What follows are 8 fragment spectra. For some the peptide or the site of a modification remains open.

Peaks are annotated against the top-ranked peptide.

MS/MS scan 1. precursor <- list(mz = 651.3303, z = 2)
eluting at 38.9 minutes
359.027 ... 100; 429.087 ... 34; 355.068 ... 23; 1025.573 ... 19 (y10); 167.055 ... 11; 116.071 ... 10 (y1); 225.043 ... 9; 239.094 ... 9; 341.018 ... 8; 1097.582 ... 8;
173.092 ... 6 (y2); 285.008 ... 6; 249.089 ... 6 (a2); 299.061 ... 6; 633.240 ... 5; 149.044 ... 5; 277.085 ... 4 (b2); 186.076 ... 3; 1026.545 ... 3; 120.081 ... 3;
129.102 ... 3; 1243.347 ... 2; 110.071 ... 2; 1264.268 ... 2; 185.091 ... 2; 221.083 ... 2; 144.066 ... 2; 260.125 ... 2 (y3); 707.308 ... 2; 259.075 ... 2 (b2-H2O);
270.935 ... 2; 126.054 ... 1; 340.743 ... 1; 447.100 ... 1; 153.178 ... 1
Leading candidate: M[Oxidation]EPLGRQLTSGP
Probability correct: 0.90
Alternative assignments: n/a
Modifications: oxidation on M1; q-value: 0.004; Observed mass: 1300.646 Da

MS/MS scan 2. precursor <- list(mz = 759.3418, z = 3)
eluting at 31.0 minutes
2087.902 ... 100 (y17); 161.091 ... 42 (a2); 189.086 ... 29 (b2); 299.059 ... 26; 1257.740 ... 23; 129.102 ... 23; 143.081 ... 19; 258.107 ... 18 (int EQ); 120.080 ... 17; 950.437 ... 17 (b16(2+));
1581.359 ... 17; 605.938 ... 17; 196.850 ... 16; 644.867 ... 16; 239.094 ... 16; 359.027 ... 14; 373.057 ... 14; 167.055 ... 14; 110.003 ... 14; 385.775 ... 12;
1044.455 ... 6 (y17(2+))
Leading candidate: TSTSRSRQLSLC[Carbamidomethyl]DDYEEQT
Probability correct: 0.60
Alternative assignments: TSSTSYNRGDSTFESKSYKM [0.15]; anything else [0.25]
Observed mass: 2275.004 Da

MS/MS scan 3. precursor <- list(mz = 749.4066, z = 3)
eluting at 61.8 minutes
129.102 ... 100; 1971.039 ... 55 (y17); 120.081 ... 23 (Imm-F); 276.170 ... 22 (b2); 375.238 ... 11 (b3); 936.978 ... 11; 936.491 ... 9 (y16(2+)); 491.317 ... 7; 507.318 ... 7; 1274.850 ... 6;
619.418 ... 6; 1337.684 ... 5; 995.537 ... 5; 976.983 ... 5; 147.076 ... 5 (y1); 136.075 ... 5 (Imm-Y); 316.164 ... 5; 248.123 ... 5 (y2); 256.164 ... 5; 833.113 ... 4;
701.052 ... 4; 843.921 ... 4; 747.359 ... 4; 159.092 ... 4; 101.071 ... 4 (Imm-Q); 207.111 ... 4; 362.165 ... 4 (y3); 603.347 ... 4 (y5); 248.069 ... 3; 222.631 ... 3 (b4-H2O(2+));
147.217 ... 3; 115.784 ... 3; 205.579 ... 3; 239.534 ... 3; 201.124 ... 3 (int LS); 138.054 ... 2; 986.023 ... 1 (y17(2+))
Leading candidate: FKVSFLSALEEYTKKLNTQ
Probability correct: 0.90
Alternative assignments: n/a
Modifications: none; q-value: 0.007; Observed mass: 2245.198 Da

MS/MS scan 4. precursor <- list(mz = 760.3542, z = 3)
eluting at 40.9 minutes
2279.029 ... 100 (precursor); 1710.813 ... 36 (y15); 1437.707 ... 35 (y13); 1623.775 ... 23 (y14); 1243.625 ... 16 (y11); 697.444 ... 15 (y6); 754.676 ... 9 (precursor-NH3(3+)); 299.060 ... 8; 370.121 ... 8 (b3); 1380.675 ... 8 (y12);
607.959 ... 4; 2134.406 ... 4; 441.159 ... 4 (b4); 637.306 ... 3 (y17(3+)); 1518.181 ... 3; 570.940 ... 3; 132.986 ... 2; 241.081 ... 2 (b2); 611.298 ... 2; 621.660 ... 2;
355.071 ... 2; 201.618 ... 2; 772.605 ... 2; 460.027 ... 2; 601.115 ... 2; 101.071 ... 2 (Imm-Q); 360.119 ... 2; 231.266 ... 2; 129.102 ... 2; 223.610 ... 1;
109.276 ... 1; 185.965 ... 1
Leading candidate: [Gln->pyro-Glu]-QEEAQSWGHSSEQDGLRVPR
Probability correct: 0.90
Alternative assignments: n/a
Modifications: cyclisation to pyroglutamate on the N-terminus; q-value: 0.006; Observed mass: 2278.041 Da

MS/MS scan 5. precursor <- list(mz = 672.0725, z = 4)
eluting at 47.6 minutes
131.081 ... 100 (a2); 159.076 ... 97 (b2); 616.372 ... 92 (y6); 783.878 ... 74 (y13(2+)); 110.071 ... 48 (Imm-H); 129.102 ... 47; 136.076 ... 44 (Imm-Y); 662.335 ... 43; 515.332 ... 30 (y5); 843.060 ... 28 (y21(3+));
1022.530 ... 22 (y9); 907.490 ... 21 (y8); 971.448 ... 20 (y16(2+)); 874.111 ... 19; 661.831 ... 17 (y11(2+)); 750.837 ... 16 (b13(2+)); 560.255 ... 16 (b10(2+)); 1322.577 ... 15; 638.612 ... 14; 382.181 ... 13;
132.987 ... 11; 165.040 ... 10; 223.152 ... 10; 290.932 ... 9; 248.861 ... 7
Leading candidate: SAAEKEKEMDPFHYDYQTLRIGG
Probability correct: 0.90
Alternative assignments: n/a
Modifications: none; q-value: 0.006; Observed mass: 2684.261 Da

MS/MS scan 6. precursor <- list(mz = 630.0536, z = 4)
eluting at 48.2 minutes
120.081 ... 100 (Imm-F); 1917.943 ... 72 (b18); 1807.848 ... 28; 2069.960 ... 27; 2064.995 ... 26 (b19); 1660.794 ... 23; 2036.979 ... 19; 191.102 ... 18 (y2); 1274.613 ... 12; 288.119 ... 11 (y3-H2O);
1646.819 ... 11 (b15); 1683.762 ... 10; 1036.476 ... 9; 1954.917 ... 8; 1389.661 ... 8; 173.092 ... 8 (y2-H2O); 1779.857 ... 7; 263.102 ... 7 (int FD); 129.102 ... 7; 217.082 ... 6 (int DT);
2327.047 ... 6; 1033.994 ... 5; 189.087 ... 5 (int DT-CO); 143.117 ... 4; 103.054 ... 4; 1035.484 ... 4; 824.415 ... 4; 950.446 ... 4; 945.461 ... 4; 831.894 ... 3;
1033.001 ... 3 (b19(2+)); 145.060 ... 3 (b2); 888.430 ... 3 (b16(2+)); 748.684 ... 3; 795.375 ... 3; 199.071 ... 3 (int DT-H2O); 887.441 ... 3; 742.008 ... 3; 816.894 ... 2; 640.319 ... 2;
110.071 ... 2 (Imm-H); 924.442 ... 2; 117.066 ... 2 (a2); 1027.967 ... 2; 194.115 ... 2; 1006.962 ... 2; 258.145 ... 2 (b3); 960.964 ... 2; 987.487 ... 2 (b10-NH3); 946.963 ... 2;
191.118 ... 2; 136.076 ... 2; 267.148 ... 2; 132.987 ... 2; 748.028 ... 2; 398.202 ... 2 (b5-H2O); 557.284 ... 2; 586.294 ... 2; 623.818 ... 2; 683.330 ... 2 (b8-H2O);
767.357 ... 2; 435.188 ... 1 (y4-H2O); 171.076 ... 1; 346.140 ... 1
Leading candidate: SGIGTLDGFRHRHPDEAAFFDTA
Probability correct: 0.90
Alternative assignments: n/a
Modifications: none; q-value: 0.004; Observed mass: 2516.185 Da

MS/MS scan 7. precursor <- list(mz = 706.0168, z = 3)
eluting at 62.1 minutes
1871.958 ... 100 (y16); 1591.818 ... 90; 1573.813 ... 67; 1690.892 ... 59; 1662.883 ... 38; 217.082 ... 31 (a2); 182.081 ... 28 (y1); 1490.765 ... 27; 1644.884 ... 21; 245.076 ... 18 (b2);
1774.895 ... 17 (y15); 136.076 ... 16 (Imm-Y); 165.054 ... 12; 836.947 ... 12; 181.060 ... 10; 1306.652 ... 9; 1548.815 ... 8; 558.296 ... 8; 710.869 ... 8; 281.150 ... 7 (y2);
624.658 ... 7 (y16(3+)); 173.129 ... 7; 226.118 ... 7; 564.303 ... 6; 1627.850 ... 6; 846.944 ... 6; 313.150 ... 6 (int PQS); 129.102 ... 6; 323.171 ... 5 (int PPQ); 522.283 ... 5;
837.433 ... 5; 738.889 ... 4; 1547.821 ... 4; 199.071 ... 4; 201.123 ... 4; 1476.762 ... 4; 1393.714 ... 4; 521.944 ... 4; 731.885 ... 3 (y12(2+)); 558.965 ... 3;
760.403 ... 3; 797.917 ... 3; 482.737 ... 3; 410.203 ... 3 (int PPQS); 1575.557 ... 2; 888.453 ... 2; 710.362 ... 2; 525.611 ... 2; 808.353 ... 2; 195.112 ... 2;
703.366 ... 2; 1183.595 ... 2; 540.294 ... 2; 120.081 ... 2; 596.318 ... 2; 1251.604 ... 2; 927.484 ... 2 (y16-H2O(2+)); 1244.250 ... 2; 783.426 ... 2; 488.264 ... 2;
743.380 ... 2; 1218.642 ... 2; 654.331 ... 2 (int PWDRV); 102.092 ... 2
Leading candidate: DEPPQSPWDRVKDLATVY
Probability correct: 0.90
Alternative assignments: n/a
Modifications: none; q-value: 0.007; Observed mass: 2115.029 Da

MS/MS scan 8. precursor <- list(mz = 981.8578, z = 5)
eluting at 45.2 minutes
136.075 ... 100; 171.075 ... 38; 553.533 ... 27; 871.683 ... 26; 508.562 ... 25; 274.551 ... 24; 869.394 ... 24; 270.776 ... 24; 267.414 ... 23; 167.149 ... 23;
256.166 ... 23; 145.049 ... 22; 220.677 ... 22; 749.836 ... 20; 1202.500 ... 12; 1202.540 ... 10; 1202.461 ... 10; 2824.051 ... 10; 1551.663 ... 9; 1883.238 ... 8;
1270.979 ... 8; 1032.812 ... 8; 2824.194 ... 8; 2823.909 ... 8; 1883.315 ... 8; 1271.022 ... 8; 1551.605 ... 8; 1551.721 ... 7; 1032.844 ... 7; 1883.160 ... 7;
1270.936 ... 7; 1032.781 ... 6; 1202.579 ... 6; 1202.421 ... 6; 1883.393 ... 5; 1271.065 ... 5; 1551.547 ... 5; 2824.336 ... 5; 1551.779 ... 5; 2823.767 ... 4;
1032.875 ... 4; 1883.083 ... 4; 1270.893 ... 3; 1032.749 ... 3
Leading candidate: none found
Observed mass: 4904.253 Da

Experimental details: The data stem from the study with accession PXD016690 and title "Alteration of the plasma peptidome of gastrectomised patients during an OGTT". The specimen is from Homo sapiens. Undigested sample; no protease applied. The data come from Q Exactive.